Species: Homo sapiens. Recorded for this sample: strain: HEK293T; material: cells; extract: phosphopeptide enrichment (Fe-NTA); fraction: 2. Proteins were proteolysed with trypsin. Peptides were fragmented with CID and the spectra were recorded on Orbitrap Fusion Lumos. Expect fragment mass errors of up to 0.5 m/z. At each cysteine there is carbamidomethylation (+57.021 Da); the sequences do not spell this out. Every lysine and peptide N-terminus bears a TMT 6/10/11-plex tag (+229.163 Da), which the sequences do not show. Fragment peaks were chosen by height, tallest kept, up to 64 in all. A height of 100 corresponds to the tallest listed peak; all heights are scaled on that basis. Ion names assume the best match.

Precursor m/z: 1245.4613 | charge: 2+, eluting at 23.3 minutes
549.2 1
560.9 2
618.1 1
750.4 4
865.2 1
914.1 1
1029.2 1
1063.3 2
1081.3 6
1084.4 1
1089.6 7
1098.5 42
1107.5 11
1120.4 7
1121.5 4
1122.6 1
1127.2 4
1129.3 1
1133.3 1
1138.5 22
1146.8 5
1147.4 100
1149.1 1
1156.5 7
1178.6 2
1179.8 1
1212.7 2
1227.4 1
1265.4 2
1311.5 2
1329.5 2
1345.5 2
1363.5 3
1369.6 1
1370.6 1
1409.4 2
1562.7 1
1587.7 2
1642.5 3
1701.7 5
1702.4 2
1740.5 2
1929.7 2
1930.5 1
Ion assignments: 750.4 (y4); 1081.3 (y7 +SED); 1363.5 (y9 +S(ph)D); 1409.4 (b8); 1740.5 (b11 +SED); 1265.4 (y9-H3PO4); 1345.5 (y9-H2O); 1311.5 (b8-H3PO4); 1642.5 (b11-H3PO4)
Putative IDs: {"YRS(ph)S(ph)EDS(ph)DSEDMENK": 0.80, "YRS(ph)S(ph)EDSDS(ph)EDMENK": 0.10}
The site of the modification is ambiguous.